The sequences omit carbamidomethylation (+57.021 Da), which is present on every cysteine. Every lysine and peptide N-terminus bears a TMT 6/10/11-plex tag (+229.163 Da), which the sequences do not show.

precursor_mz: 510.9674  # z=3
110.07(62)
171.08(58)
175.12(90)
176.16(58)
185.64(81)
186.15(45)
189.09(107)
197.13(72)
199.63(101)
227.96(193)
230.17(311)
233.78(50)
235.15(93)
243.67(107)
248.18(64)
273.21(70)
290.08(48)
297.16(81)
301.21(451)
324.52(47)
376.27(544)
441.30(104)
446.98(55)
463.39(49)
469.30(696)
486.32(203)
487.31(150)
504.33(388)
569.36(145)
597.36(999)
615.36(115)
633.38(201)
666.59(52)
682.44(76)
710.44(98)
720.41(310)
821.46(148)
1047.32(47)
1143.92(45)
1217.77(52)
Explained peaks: 376.27 y1; 504.33 y2; 633.38 y3; 720.41 y4; 821.46 y5; 301.21 b1; 469.30 b3; 597.36 b4; 710.44 b5; 486.32 y2-H2O; 487.31 y2-NH3; 615.36 y3-H2O; 273.21 a1; 441.30 a3; 569.36 a4; 682.44 a5; 171.08 int(TS-H2O); 189.09 int(TS); 297.16 int(PAQ); 230.17 cleaved tag
Assignment: APAQLTSEQK [firm]
Modified residues: only the fixed ones
Formula: C61[13C]8H117N15[15N]2O21
Cleavages seen: 8 of 9
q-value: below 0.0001
Measured neutral mass: 1529.880 Da
Residues the ladder does not order: P2-A3

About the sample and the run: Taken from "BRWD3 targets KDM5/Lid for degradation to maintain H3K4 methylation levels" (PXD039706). The sample was prepared from Drosophila melanogaster. Protease for the digest: trypsin. How were the spectra acquired? On Orbitrap Fusion, using HCD.